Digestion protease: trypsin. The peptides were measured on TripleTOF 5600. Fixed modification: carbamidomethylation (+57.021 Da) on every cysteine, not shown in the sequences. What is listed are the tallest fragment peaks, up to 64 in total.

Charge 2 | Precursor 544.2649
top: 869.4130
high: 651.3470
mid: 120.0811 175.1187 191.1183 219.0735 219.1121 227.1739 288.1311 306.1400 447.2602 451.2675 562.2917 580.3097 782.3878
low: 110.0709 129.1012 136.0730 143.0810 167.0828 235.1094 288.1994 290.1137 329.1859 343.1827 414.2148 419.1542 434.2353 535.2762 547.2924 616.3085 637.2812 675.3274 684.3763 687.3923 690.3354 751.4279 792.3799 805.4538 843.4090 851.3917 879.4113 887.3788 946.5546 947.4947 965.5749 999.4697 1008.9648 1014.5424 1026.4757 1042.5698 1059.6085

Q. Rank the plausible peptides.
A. AFSMAEYLR (confident)

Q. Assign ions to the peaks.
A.
| m/z | ion |
|---|---|
| 175.1187 | y1 |
| 288.1994 | y2 |
| 451.2675 | y3 |
| 580.3097 | y4 |
| 651.3470 | y5 |
| 782.3878 | y6 |
| 869.4130 | y7 |
| 219.1121 | b2 |
| 306.1400 | b3 |
| 434.2353 | y3-NH3 |
| 562.2917 | y4-H2O |
| 851.3917 | y7-H2O |
| 999.4697 | y8-NH3 |
| 288.1311 | b3-H2O |
| 191.1183 | a2 |
| 235.1094 | internal-FS |
| 120.0811 | F immonium |
| 136.0730 | Y immonium |

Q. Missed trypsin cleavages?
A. Count: 0.

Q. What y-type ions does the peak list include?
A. y1, y2, y3, y4, y5, y6 and y7.